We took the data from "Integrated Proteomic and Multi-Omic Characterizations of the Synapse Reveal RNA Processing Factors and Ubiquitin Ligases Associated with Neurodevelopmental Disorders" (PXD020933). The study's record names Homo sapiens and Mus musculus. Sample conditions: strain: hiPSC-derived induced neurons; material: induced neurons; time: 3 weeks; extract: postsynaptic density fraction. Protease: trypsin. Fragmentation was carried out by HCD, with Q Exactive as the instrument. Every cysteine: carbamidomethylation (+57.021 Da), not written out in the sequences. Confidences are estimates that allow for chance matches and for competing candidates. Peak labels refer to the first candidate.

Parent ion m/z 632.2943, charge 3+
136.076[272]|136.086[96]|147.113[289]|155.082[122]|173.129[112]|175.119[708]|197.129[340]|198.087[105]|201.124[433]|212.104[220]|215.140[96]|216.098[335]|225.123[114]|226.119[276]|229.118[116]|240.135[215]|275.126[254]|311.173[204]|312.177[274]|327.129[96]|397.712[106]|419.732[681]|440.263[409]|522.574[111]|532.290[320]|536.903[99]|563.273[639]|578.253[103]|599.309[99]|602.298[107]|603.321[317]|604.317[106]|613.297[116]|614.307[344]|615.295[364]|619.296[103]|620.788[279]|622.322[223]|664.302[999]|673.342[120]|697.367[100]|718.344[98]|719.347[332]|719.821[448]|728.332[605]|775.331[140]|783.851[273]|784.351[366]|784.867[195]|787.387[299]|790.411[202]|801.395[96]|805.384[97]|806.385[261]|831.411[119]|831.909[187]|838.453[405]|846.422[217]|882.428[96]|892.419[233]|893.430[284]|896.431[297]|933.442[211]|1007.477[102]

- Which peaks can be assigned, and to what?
  175.119  y_1+
312.177  y_2+
563.273  y_9++
620.788  y_10++
664.302  y_11++
728.332  y_12++
892.419  y_15++
225.123  b_2+
719.821  y_12-NH3++
197.129  a_2+

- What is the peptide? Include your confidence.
  (pyro)-QLSQQSDGDRDLQEHR
Confidence: 99%